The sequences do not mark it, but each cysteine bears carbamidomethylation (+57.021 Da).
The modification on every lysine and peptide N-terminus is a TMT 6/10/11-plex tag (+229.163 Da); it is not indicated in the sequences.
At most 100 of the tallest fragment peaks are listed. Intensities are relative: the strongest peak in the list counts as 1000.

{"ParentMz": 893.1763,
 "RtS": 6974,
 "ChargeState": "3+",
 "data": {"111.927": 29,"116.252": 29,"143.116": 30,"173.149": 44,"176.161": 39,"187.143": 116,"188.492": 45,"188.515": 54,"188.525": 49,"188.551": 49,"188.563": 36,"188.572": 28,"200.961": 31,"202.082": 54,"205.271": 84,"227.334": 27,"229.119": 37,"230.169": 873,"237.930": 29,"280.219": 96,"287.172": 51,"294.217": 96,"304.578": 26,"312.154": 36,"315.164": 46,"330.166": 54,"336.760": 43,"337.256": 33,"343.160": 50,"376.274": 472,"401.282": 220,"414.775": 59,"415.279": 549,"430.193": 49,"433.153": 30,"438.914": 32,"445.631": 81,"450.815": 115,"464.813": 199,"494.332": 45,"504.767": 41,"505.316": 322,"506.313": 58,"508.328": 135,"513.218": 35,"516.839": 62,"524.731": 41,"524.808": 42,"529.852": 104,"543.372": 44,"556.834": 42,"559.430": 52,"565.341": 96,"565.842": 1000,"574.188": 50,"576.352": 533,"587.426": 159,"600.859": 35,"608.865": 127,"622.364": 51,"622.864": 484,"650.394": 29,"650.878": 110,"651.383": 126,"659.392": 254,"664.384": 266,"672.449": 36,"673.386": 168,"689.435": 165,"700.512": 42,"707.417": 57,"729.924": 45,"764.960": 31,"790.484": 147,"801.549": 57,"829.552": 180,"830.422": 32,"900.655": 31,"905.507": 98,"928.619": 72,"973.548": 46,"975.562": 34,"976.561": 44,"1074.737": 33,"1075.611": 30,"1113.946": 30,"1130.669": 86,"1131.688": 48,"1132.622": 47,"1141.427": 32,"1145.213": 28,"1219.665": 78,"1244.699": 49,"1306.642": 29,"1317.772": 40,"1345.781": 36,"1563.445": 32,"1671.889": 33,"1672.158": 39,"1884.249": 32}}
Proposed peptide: KLEVSDNTISGGLDTLAEK
Confidence: confident
Modifications: only the fixed ones; Share of listed intensity explained: 65%; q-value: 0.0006; Protein: Acidic leucine-rich nuclear phosphoprotein 32 family member (LOC115581770, A0A671V0R0); Position in protein: 68-86
Peak annotations:
internal SGG: 202.082
internal EV: 229.119
whole tag: 230.169
b1^2+: 294.217
internal LDT-H2O: 312.154
internal ISGG: 315.164
internal LDT: 330.166
internal GGLD: 343.160
y1: 376.274
b3^2+: 415.279
b4^2+: 464.813
y2: 505.316
y2 M+1: 506.313
b5^2+: 508.328
b6-H2O^2+: 556.834
a1: 559.430
b6^2+: 565.842
y3: 576.352
b1: 587.426
b7^2+: 622.864
b8-H2O^2+: 664.384
b8^2+: 673.386
y4: 689.435
b2: 700.512
b9^2+: 729.924
y5: 790.484
a3: 801.549
b3: 829.552
y6: 905.507
b4: 928.619
y8: 1075.611
b6: 1130.669
b6 M+1: 1131.688
y10: 1219.665

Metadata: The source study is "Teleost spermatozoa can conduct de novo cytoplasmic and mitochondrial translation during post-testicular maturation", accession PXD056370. Organism: Sparus aurata. FACS-isolated cells or sperm lysed in SDS; FASP tryptic digestion; TMT 6-plex (whole cell) or 10-plex (nuclear) labelling; SCX or high-pH RP fractionation; nanoLC-MS/MS on LTQ-Orbitrap XL (CID/HCD) or Orbitrap Fusion Lumos (SPS-MS3). The digestion used trypsin. These are HCD spectra.